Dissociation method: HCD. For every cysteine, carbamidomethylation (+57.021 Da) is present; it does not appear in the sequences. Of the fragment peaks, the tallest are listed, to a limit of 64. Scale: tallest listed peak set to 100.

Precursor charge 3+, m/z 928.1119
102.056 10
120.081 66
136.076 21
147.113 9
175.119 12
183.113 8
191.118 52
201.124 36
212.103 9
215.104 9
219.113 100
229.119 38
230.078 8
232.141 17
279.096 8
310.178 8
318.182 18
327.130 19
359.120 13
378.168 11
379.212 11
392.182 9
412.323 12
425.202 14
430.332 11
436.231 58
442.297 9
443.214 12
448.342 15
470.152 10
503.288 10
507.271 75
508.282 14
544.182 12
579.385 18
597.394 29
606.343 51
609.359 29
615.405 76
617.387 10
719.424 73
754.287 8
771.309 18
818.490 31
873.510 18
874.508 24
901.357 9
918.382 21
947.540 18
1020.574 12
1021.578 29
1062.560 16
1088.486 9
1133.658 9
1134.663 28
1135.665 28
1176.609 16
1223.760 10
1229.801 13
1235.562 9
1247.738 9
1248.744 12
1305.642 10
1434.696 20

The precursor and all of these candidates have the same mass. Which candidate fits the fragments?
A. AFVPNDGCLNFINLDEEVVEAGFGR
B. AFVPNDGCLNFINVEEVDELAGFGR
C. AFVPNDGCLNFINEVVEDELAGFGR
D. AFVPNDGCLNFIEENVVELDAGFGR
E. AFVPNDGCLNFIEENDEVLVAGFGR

Best fit: E
Matched fragment ions of the b and y series: 10 for A, 10 for B, 10 for C, 13 for D and 17 for E.

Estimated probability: 0.99
Matched peaks:
| m/z | ion |
|---|---|
| 102.056 | imm(E) |
| 120.081 | imm(F) |
| 175.119 | y1 |
| 191.118 | a2 |
| 201.124 | int. EV-CO |
| 212.103 | int. PN |
| 219.113 | b2 |
| 229.119 | int. EV |
| 230.078 | int. ND |
| 232.141 | y2 |
| 318.182 | b3 |
| 327.130 | int. PND |
| 359.120 | int. END |
| 379.212 | y3 |
| 436.231 | y4 |
| 507.271 | y5 |
| 544.182 | int. PNDGC |
| 606.343 | y6 |
| 719.424 | y7 |
| 818.490 | y8 |
| 947.540 | y9 |
| 1062.560 | y10 |
| 1088.486 | b10 |
| 1176.609 | y11 |
| 1235.562 | b11 |
| 1305.642 | y12 |
| 1434.696 | y13 |